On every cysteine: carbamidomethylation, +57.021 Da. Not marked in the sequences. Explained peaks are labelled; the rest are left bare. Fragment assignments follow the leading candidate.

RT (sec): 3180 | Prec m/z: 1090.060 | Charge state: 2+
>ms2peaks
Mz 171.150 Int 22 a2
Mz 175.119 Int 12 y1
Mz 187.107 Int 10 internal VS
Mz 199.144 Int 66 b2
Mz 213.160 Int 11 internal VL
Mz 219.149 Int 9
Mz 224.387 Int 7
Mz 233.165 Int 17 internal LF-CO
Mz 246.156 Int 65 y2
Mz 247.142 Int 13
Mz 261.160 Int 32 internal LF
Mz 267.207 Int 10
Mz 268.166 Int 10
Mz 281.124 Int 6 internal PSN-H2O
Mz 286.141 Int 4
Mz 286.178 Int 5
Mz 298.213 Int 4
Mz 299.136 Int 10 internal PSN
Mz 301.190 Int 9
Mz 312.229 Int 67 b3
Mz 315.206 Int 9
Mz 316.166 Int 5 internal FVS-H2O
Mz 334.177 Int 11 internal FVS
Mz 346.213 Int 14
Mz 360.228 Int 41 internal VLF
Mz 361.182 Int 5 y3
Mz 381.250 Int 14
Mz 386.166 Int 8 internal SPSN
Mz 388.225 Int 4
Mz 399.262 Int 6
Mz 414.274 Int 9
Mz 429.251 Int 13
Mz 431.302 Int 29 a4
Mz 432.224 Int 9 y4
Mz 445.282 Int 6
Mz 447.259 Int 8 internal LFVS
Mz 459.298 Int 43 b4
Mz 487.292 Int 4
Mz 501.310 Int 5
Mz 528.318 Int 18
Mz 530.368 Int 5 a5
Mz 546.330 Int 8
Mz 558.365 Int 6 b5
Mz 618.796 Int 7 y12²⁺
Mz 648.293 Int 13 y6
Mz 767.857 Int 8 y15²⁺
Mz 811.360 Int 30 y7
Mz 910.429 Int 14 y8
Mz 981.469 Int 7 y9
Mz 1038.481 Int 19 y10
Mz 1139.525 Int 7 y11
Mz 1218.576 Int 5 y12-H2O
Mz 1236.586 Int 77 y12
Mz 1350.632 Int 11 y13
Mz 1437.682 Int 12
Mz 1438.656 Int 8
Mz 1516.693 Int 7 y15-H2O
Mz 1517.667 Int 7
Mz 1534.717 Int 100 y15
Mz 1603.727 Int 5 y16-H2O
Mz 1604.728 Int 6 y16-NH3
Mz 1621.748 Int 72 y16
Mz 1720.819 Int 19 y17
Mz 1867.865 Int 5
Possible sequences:
- VVLFVSPSNPTGAVYSEADAR, probability 0.99
Molecular formula: C97H151N25O32; Calculated monoisotopic mass: 2178.0957 Da; Matched intensity: 81%; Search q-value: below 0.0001; Measured neutral mass: 2178.105 Da; Order not shown by the fragments: P7-S8, S16-E17

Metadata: Organism: Streptomyces peucetius subsp. caesius. Digest: trypsin. Data were collected with HCD fragmentation on Q Exactive HF.